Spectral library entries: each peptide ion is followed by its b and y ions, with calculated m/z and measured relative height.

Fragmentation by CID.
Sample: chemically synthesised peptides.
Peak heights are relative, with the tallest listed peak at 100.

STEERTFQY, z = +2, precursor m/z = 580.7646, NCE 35
(182.081,14) = y(1)
(189.087,5) = b(2)
(302.140,1) = b(5)^2
(310.140,16) = y(2)
(318.130,2) = b(3)
(357.682,1) = y(5)^2
(422.203,1) = y(6)^2
(426.198,4) = b(7)^2
(447.172,5) = b(4)
(457.208,7) = y(3)
(486.725,9) = y(7)^2
(490.228,100) = b(8)^2
(537.249,3) = y(8)^2
(558.256,11) = y(4)
(603.273,16) = b(5)
(704.321,15) = b(6)
(714.357,9) = y(5)
(843.400,11) = y(6)
(851.389,45) = b(7)
(972.442,17) = y(7)
(979.448,51) = b(8)
(1073.490,1) = y(8)

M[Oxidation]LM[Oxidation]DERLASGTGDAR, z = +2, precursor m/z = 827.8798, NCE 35
(246.156,41) = y(2)
(261.127,1) = b(2)
(332.156,1) = y(7)^2
(361.183,1) = y(3)
(408.162,1) = b(3)
(418.204,3) = y(4)
(496.731,1) = b(8)^2
(502.268,16) = y(10)^2
(519.252,1) = y(5)
(523.189,7) = b(4)
(540.247,1) = b(9)^2
(566.789,100) = y(11)^2
(568.757,1) = b(10)^2
(576.274,5) = y(6)
(619.281,1) = b(11)^2
(624.302,4) = y(12)^2
(652.232,2) = b(5)
(663.306,6) = y(7)
(697.820,3) = y(13)^2
(705.305,1) = b(13)^2
(734.343,6) = y(8)
(740.824,1) = b(14)^2
(754.362,11) = y(14)^2
(808.333,2) = b(6)
(847.427,8) = y(9)
(921.417,2) = b(7)
(992.454,2) = b(8)
(1003.528,6) = y(10)
(1079.486,2) = b(9)
(1132.571,13) = y(11)
(1136.507,1) = b(10)
(1237.555,1) = b(11)
(1247.597,1) = y(12)
(1294.577,2) = b(12)
(1394.633,1) = y(13)
(1409.604,81) = b(13)
(1480.641,5) = b(14)

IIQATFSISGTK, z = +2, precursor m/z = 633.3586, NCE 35
(227.175,17) = b(2)
(248.160,1) = y(2)
(305.182,12) = y(3)
(355.234,30) = b(3)
(370.203,1) = y(7)^2
(392.214,23) = y(4)
(420.727,2) = y(8)^2
(426.271,15) = b(4)
(456.245,1) = y(9)^2
(505.298,15) = y(5)
(520.275,94) = y(10)^2
(527.319,20) = b(5)
(576.817,15) = y(11)^2
(592.330,46) = y(6)
(674.387,12) = b(6)
(739.398,60) = y(7)
(761.419,9) = b(7)
(840.446,60) = y(8)
(874.503,6) = b(8)
(911.483,86) = y(9)
(961.535,11) = b(9)
(1018.557,1) = b(10)
(1039.542,100) = y(10)
(1119.604,5) = b(11)
(1152.626,2) = y(11)

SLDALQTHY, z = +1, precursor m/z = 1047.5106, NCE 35
(316.150,1) = b(3)
(319.140,6) = y(2)
(387.187,2) = b(4)
(420.188,12) = y(3)
(500.271,9) = b(5)
(548.246,6) = y(4)
(628.330,4) = b(6)
(661.330,8) = y(5)
(729.378,12) = b(7)
(732.367,29) = y(6)
(847.394,22) = y(7)
(866.437,100) = b(8)
(960.479,1) = y(8)

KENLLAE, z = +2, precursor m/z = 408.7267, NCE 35
(148.060,47) = y(1)
(219.098,57) = y(2)
(243.140,1) = b(4)^2
(258.145,1) = b(2)
(299.682,4) = b(5)^2
(332.182,12) = y(3)
(335.200,11) = b(6)^2
(372.188,7) = b(3)
(445.266,4) = y(4)
(485.272,17) = b(4)
(559.309,3) = y(5)
(598.356,100) = b(5)
(669.393,84) = b(6)
(688.351,2) = y(6)

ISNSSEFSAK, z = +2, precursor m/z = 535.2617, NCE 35
(201.123,22) = b(2)
(218.150,2) = y(2)
(305.182,9) = y(3)
(315.166,3) = b(3)
(378.182,1) = y(7)^2
(402.198,11) = b(4)
(435.204,10) = y(8)^2
(452.250,11) = y(4)
(478.720,6) = y(9)^2
(489.230,2) = b(5)
(581.293,14) = y(5)
(618.273,3) = b(6)
(668.325,35) = y(6)
(755.357,33) = y(7)
(765.341,3) = b(7)
(852.373,7) = b(8)
(869.400,100) = y(8)
(923.411,2) = b(9)
(956.432,44) = y(9)

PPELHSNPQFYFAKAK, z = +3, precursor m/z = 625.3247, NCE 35
(195.113,2) = b(2)
(209.145,1) = y(4)^2
(218.150,4) = y(2)
(287.653,3) = b(5)^2
(324.155,4) = b(3)
(331.169,4) = b(6)^2
(346.245,2) = y(3)
(364.211,4) = y(6)^2
(388.190,17) = b(7)^2
(417.282,8) = y(4)
(436.717,15) = b(8)^2
(437.239,15) = b(4)
(437.745,9) = y(7)^2
(500.746,58) = b(9)^2
(501.774,4) = y(8)^2
(550.300,100) = y(9)^2
(564.350,21) = y(5)
(574.280,46) = b(10)^2
(574.298,46) = b(5)
(607.322,75) = y(10)^2
(650.838,10) = y(11)^2
(655.812,13) = b(11)^2
(661.330,7) = b(6)
(719.367,6) = y(12)^2
(727.414,42) = y(6)
(729.346,11) = b(12)^2
(764.865,7) = b(13)^2
(775.373,54) = b(7)
(828.912,6) = b(14)^2
(840.431,9) = y(14)^2
(864.431,17) = b(15)^2
(872.426,5) = b(8)
(874.482,51) = y(7)
(888.957,36) = y(15)^2
(1000.485,5) = b(9)
(1002.541,5) = y(8)
(1099.594,11) = y(9)
(1147.553,2) = b(10)
(1213.636,1) = y(10)
(1300.668,1) = y(11)
(1310.616,1) = b(11)
(1457.685,1) = b(12)

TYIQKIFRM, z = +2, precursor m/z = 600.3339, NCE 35
(265.118,54) = b(2)
(306.159,13) = y(2)
(347.707,3) = y(5)^2
(374.224,1) = b(6)^2
(378.202,15) = b(3)
(411.736,4) = y(6)^2
(447.758,1) = b(7)^2
(453.228,55) = y(3)
(468.278,80) = y(7)^2
(506.261,9) = b(4)
(525.808,97) = b(8)^2
(549.810,27) = y(8)^2
(566.312,89) = y(4)
(634.356,5) = b(5)
(694.407,100) = y(5)
(747.440,21) = b(6)
(822.465,92) = y(6)
(894.508,7) = b(7)
(935.549,46) = y(7)
(1050.609,1) = b(8)
(1098.613,1) = y(8)

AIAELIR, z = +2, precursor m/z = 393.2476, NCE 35
(175.119,3) = y(1)
(185.128,39) = b(2)
(256.166,6) = b(3)
(265.668,1) = y(4)^2
(288.203,6) = y(2)
(301.187,4) = y(5)^2
(357.729,2) = y(6)^2
(385.208,4) = b(4)
(401.287,6) = y(3)
(498.292,4) = b(5)
(530.330,10) = y(4)
(601.367,100) = y(5)
(611.376,2) = b(6)
(714.451,1) = y(6)